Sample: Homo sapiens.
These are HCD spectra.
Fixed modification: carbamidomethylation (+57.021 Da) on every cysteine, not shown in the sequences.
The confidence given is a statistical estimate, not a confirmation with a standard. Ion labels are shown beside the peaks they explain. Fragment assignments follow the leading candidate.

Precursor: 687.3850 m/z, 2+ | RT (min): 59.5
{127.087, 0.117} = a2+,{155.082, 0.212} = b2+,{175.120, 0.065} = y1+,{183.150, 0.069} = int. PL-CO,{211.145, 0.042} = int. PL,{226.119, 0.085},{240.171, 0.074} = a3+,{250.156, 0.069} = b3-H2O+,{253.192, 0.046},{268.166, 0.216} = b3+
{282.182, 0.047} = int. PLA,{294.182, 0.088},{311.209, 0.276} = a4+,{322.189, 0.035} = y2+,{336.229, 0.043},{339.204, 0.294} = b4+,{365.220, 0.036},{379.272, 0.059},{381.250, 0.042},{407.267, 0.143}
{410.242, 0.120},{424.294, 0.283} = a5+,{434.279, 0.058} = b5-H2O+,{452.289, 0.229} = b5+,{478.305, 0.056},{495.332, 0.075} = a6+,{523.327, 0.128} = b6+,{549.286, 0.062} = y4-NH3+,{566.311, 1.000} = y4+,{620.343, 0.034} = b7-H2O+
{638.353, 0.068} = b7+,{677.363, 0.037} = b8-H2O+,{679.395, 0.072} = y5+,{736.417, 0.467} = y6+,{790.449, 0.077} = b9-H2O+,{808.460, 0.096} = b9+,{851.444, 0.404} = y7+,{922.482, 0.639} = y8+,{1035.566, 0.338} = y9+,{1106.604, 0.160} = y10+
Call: GPLALADGIPFFR, probability 99%
Modified residues: none
Formula: C66H100N16O16
Precursor mass error: +3.7 ppm
Protein: tRNA 2'-phosphotransferase 1 (TRPT1, Q86TN4)
Measured neutral mass: 1372.755 Da